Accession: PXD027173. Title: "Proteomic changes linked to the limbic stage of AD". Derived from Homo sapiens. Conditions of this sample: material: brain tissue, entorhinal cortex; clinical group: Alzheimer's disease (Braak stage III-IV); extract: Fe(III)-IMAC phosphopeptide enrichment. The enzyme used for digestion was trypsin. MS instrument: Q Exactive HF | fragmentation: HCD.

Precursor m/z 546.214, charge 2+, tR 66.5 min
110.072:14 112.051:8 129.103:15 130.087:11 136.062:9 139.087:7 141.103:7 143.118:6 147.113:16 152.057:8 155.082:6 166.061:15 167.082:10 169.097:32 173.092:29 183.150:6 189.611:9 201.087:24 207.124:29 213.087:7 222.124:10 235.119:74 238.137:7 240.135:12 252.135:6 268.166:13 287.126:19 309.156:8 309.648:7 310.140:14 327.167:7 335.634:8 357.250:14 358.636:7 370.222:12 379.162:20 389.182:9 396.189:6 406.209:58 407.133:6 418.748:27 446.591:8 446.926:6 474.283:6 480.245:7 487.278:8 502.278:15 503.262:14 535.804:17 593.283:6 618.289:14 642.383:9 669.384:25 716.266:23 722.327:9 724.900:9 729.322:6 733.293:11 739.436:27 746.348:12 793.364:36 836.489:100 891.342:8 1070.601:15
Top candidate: AEAES(+79.97)WYR
Certainty: 90%
Calculated monoisotopic mass: 1090.4121 Da
Share of listed intensity explained: 11%
Backbone bonds with an ion: 1 of 7
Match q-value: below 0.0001
Stretches of unproven order: A1-E2, A3-R8
Labelled peaks:
891.342 → y6
201.087 → b2
593.283 → y4-H3PO4
722.327 → y5-H3PO4
793.364 → y6-H3PO4
173.092 → a2